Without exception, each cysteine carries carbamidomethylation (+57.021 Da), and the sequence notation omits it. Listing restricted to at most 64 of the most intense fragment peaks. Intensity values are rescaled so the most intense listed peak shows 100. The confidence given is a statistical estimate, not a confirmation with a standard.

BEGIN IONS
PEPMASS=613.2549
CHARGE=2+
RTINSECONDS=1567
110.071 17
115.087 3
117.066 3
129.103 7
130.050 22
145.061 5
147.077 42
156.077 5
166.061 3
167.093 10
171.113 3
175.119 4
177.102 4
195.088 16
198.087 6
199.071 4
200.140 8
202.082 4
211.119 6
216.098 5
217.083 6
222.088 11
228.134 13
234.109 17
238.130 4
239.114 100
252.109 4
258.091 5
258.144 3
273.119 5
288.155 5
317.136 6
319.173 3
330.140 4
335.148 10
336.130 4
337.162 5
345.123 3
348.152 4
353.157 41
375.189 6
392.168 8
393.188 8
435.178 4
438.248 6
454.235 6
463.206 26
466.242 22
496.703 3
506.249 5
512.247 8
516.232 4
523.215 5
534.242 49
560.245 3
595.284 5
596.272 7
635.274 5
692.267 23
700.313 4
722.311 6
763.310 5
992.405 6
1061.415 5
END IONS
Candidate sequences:
1. QS(-h2o)HGAAPCSGGSQ 0.50
Assignments:
Imm-H: 110.071
internal SG-CO: 117.066
y1-NH3+: 130.050
internal SG: 145.061
y1+: 147.077
internal HG-CO: 167.093
internal HG: 195.088
b2+: 198.087
internal SGG: 202.082
y2-H2O+: 216.098
y2-NH3+: 217.083
y2+: 234.109
internal PC: 258.091
y3-H2O+: 273.119
b3-H2O+: 317.136
y4-H2O+: 330.140
b3+: 335.148
internal HGAA: 337.162
internal PCS: 345.123
y4+: 348.152
b4+: 392.168
b5+: 463.206
b11++: 496.703
a6+: 506.249
b6-H2O+: 516.232
b6+: 534.242
y7+: 692.267
y8+: 763.310
b11+: 992.405
b12-H2O+: 1061.415

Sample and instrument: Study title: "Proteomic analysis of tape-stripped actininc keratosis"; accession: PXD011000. Biological source: Homo sapiens. The sample: material: skin stratum corneum (tape strip); clinical group: actinic keratosis lesion. The protein sample was treated with trypsin for digestion. The mass spectrometer used was Q Exactive, with HCD as the fragmentation method.